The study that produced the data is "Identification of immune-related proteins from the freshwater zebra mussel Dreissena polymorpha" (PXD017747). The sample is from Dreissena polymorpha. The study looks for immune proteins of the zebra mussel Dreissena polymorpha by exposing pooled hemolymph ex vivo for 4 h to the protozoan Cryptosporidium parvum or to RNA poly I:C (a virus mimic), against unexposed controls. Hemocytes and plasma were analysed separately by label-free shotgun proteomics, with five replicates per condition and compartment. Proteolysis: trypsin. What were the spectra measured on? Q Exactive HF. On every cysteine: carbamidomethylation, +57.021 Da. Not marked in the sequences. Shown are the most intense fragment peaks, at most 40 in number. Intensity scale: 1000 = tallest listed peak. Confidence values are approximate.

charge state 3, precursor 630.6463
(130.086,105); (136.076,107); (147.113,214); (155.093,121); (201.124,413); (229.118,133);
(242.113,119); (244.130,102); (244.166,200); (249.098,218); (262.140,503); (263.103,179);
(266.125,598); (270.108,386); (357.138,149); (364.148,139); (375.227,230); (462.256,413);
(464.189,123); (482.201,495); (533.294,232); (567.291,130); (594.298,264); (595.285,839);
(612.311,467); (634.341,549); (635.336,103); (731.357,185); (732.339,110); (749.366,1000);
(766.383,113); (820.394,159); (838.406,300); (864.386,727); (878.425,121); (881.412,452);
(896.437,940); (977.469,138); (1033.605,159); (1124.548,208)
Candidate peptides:
1. HQSELK[Carbamyl]DIFDTASIDK 0.90
Modifications: carbamylation on K6; Molecular formula: C81H128N22O30; Calculated monoisotopic mass: 1888.9167 Da; Error: +0.2 ppm
Peak assignments: 130.086 y1-17 | 147.113 y1 | 201.124 internal-SI | 229.118 internal-DI | 244.130 y2-18 | 249.098 b2-17 | 262.140 y2 | 263.103 internal-FD | 266.125 b2 | 364.148 internal-FDT | 375.227 y3 | 462.256 y4 | 464.189 b4-18 | 482.201 b4 | 533.294 y5 | 567.291 a5 | 595.285 b5 | 634.341 y6 | 731.357 y7-18 | 732.339 y7-17 | 749.366 y7 | 766.383 b6 | 864.386 b7-17 | 878.425 y8-18 | 881.412 b7 | 896.437 y8 | 977.469 b8-17 | 1124.548 y10